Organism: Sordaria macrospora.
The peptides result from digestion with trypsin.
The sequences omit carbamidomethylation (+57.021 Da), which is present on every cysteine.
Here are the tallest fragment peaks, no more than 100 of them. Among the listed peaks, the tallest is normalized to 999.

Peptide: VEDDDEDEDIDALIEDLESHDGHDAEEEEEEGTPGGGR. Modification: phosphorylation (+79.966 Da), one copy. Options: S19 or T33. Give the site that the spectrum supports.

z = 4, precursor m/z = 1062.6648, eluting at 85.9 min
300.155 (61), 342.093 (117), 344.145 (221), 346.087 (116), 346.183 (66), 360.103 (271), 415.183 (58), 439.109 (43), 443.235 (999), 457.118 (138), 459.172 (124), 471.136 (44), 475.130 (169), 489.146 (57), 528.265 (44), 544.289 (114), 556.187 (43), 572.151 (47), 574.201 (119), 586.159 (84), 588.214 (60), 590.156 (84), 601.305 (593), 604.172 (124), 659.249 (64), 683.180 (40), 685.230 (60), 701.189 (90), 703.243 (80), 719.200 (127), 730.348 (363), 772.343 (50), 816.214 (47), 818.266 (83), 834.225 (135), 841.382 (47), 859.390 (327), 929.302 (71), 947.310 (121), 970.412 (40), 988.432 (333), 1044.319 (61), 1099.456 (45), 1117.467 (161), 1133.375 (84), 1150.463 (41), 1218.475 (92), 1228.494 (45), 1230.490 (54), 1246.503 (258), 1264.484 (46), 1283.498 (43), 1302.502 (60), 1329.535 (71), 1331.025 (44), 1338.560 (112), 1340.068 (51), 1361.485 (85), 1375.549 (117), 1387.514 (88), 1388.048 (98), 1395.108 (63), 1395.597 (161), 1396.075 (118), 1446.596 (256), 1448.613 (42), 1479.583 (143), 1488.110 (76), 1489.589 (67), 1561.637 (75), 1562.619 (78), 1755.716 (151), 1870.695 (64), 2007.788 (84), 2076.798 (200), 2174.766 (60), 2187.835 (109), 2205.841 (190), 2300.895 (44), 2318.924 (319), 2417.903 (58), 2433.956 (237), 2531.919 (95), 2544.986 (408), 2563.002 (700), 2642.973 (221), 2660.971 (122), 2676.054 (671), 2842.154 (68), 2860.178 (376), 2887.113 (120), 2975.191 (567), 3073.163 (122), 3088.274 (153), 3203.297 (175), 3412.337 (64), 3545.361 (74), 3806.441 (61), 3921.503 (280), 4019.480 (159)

S19 is the modified position, so the peptide reads VEDDDEDEDIDALIEDLES(+79.97)HDGHDAEEEEEEGTPGGGR. Supporting ion data: y7 at 601.305, y8 at 730.348 and y10 at 988.432. Fit: S19, not T33.

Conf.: probable, 95%
Fragment matches: 443.24: y5; 2563.00: y24-H3PO4; 2676.05: y25-H3PO4; 601.31: y7; 2975.19: y28-H3PO4; 2860.18: y27-H3PO4; 730.35: y8; 988.43: y10; 859.39: y9; 2318.92: y22-H3PO4; 3921.50: y36-H3PO4; 360.10: int EDD; 1246.50: y12; 1446.60: y14; 2433.96: y23-H3PO4; 344.15: b3; 2642.97: y24-H2O; 2076.80: y20-H3PO4; 2205.84: y21-H3PO4; 3203.30: y30-H3PO4; 475.13: int EDDD; 1117.47: y11; 4019.48: y36; 3088.27: y29-H3PO4; 1755.72: y17; 1479.58: y27++; 459.17: b4; 3073.16: y28; 2660.97: y24; 947.31: b8; 2887.11: y26; 574.20: b5; 342.09: int EDD-H2O; 1375.55: y13; 346.09: int DDD; 544.29: y6; 1338.56: y25-H3PO4++; 1388.05: b25-H3PO4++; 2531.92: y23; 1387.51: y25++; 1361.49: b12; 2007.79: y19; 818.27: b7; 703.24: b6; 1488.11: y28-H3PO4++; 1561.64: y15; 3545.36: y32; 929.30: b8-H2O; 346.18: y4; 3412.34: y31-H2O; 1870.70: y18; 1395.11: y26-H3PO4++; 1044.32: b9-H2O; 300.16: int IDA; 2174.77: y20; 685.23: b6-H2O; 415.18: int DIDA; 489.15: int DEDE; 841.38: y9-H2O; 1228.49: y12-H2O; 1099.46: y11-H2O; 556.19: b5-H2O; 970.41: y10-H2O